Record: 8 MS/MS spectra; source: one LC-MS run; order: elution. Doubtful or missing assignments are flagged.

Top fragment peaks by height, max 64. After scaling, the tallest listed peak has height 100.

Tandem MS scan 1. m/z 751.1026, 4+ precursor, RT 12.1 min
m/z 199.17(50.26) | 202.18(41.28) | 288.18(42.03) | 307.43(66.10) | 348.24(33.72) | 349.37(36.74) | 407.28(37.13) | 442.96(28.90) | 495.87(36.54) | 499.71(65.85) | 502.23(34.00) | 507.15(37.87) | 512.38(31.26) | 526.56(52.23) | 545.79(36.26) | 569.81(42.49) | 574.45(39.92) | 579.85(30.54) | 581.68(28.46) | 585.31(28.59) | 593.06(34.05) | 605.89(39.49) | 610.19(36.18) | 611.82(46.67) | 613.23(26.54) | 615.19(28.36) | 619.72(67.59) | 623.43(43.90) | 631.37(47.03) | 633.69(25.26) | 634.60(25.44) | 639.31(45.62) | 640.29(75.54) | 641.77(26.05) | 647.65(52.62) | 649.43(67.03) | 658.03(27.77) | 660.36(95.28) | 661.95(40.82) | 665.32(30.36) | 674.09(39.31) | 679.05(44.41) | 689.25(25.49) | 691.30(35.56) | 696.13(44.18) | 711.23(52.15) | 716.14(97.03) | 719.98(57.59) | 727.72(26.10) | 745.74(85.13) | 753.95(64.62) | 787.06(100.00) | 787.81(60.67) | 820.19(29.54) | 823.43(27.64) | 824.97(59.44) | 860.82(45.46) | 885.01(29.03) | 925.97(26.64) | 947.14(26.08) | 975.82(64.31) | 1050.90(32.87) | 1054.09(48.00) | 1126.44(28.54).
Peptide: unidentified

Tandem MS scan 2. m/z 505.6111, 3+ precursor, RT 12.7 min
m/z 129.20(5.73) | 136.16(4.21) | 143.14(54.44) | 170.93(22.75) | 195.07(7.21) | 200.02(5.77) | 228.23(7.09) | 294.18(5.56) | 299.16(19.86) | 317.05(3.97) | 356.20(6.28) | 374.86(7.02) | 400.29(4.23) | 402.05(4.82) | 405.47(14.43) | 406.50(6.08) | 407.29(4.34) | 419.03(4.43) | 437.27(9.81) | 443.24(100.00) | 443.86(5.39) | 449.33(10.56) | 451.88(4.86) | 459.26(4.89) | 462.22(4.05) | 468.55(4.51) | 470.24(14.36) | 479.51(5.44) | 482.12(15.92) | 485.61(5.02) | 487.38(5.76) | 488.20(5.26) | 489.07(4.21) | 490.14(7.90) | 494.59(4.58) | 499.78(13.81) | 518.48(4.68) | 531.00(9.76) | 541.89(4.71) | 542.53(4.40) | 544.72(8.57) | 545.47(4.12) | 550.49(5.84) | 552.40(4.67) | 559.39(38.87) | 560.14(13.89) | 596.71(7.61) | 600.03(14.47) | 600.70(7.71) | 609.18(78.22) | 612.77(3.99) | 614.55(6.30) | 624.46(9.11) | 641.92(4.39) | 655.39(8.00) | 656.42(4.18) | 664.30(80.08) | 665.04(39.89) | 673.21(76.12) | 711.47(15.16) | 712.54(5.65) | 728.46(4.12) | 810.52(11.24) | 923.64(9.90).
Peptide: unknown

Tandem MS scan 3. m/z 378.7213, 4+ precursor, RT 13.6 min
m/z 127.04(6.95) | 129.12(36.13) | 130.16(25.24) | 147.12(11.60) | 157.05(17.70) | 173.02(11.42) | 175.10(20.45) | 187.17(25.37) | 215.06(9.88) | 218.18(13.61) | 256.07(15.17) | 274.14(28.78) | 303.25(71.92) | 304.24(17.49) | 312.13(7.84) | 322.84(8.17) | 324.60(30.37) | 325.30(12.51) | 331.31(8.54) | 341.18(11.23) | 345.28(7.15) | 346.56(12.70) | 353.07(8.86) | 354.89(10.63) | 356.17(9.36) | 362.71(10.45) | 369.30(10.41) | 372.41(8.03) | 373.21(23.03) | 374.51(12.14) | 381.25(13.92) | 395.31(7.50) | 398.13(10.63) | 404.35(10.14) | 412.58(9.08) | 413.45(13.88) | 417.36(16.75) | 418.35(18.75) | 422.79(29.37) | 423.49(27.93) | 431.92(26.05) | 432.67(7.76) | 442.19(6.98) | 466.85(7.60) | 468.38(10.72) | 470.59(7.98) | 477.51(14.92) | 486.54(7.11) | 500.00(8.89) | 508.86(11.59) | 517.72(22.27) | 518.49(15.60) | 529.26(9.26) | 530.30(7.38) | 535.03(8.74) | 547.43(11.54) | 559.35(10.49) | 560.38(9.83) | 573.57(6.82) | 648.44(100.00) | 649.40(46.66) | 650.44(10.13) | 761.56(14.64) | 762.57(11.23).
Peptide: not identified

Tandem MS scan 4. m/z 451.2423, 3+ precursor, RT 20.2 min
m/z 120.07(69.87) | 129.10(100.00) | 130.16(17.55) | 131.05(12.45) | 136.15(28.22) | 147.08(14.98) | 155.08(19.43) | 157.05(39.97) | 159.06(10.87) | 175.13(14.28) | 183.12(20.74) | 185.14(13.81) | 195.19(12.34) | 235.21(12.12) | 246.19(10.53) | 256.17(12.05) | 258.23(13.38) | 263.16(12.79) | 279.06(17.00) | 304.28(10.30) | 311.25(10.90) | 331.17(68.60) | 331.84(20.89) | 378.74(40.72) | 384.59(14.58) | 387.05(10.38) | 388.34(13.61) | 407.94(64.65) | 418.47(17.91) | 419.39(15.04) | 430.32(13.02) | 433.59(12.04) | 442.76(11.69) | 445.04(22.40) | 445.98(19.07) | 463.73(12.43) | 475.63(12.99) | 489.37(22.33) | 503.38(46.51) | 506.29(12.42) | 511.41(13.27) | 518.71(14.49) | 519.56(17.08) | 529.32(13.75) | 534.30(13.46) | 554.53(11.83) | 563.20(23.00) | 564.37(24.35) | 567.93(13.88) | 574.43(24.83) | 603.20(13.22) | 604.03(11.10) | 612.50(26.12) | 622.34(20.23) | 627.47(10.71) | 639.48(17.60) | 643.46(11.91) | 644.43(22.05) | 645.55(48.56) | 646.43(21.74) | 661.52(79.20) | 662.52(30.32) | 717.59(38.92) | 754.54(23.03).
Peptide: KVYDANPGRFGK [0.95]
Mass error: +0.5 ppm
Peak labels:
120.07 → F immonium
129.10 → y1-H2O
136.15 → Y immonium
147.08 → y1
331.17 → y6^2+
388.34 → y7^2+
506.29 → b4
564.37 → y5
612.50 → y11^2+
661.52 → y6
662.52 → y6 M+1

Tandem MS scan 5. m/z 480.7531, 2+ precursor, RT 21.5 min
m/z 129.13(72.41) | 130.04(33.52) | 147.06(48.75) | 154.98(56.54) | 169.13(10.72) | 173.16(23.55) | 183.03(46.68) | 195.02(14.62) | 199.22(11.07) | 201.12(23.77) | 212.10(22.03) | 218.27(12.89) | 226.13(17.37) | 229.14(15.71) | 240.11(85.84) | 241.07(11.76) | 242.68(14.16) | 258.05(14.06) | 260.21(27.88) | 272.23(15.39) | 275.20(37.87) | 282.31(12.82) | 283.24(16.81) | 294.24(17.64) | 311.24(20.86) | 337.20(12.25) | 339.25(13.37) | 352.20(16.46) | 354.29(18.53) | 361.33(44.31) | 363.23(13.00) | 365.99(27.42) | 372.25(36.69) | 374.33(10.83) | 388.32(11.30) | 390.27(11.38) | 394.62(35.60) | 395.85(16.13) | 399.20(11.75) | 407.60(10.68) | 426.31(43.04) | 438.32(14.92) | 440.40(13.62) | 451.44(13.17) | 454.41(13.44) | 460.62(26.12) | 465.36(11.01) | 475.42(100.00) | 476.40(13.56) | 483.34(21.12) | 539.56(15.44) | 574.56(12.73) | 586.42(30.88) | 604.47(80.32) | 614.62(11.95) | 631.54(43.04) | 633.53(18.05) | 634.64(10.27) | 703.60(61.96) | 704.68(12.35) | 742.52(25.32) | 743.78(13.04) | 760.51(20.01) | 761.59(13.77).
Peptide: EAEGNVTLK [0.99]
Mass error: -0.8 ppm
Peak labels:
129.13 → y1-H2O
147.06 → y1
173.16 → a2
183.03 → b2-H2O
201.12 → b2
260.21 → y2
361.33 → y3
574.56 → y5
631.54 → y6
760.51 → y7

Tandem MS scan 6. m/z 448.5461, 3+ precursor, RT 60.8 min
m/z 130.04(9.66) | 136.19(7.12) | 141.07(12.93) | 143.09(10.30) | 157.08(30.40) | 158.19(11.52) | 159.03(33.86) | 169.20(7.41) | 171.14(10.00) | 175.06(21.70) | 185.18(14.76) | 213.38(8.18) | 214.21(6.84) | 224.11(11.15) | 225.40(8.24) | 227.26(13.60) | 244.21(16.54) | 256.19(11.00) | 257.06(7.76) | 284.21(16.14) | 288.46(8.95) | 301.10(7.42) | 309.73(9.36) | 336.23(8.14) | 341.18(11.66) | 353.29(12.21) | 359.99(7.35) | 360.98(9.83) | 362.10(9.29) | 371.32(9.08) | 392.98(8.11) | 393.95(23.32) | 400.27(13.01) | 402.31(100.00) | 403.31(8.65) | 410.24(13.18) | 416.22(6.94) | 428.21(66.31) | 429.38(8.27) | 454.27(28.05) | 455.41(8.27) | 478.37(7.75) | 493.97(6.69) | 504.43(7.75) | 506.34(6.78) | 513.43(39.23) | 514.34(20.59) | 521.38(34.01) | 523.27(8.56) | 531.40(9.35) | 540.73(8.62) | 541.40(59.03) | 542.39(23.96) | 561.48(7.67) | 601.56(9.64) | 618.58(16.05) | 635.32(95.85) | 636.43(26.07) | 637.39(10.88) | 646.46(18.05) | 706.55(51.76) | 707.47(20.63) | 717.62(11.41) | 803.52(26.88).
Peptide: unassigned

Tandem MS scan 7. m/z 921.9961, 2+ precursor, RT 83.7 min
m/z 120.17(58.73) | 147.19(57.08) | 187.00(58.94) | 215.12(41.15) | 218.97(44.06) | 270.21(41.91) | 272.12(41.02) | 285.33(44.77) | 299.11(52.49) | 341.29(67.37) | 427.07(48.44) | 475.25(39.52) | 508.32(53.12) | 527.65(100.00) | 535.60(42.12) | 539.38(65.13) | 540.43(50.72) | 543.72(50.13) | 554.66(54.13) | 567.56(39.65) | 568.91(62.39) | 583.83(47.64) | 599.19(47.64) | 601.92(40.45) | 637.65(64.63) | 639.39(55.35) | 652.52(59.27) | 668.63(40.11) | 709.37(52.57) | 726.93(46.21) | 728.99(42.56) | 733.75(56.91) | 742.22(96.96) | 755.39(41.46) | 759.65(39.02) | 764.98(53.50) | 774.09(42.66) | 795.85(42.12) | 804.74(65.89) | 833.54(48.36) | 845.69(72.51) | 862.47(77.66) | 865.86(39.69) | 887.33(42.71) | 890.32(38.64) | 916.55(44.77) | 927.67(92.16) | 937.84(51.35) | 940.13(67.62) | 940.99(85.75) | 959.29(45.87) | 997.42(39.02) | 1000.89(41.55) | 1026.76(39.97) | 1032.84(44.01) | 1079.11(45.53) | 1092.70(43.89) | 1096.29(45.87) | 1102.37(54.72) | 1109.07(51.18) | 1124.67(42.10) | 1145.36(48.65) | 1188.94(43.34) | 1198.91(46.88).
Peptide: no confident match

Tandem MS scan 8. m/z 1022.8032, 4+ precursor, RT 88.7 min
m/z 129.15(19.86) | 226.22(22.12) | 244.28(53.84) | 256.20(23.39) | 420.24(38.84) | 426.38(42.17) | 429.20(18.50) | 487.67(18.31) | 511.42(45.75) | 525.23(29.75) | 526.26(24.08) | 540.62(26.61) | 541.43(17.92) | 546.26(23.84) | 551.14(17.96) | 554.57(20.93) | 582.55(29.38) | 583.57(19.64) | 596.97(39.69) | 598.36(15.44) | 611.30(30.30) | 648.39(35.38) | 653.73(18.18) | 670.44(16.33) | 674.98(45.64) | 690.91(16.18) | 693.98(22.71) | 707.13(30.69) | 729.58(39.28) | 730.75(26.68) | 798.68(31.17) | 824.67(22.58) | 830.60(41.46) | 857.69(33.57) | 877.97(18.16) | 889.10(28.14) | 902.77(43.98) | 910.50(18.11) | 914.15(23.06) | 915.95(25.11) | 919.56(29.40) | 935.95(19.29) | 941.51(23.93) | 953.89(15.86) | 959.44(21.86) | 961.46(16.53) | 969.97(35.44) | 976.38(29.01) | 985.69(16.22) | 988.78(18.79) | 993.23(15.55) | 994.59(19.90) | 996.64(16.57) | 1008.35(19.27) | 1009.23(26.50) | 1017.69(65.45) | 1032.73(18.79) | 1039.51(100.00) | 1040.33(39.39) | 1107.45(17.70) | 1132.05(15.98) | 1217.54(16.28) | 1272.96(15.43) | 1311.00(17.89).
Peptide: unassigned

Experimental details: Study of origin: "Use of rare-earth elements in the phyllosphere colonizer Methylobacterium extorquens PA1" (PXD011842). This one is from Methylorubrum extorquens PA1. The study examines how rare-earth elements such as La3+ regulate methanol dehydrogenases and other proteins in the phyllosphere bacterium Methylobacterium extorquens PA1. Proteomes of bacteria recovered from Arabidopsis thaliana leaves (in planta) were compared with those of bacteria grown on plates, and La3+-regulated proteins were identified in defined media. Cells lysed in 8 M urea by sonication, reduced with TCEP, alkylated with iodoacetamide, trypsin-digested, C18-desalted; nanoLC on a 50 cm EASY-Spray C18 column, Orbitrap Fusion DDA top-speed with HCD and ion-trap MS2. The sample: strain: PA1; material: bacterial cells. For digestion, trypsin was used. Instrument: Orbitrap Fusion (fragmentation by HCD). MS2 resolution: low (0.5 m/z tolerance).